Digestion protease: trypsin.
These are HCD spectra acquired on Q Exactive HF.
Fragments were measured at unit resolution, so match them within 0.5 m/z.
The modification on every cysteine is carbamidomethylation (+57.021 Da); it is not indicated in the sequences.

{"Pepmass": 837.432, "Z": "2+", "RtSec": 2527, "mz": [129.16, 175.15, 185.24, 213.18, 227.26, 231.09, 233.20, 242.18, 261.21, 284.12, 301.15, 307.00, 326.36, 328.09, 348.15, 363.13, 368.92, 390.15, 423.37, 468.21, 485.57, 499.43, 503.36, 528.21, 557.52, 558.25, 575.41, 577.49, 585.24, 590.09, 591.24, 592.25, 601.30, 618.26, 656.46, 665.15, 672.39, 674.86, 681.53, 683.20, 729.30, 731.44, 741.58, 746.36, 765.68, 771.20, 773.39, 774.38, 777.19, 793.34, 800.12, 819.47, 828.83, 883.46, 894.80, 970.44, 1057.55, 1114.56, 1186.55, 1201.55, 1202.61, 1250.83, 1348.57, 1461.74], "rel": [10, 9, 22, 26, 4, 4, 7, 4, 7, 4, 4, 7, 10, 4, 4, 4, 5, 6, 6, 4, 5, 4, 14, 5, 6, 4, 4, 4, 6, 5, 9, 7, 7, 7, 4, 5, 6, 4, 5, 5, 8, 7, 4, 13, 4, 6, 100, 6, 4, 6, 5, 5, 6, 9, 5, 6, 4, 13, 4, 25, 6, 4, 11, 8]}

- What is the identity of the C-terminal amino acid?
  The residue is arginine (R).

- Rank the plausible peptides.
  IVLFSGSSHQDLSQR
Certainty: 99%

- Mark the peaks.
  - 175.15: y1
- 390.15: y3
- 503.36: y4
- 618.26: y5
- 746.36: y6
- 883.46: y7
- 970.44: y8
- 1057.55: y9
- 1114.56: y10
- 1201.55: y11
- 1348.57: y12
- 674.86: y12++
- 1461.74: y13
- 731.44: y13++
- 213.18: b2
- 326.36: b3
- 729.30: y6-NH3
- 773.39: b8-H2O
- 185.24: a2
- 774.38: b8-H2O iso1
- 1202.61: y11 iso1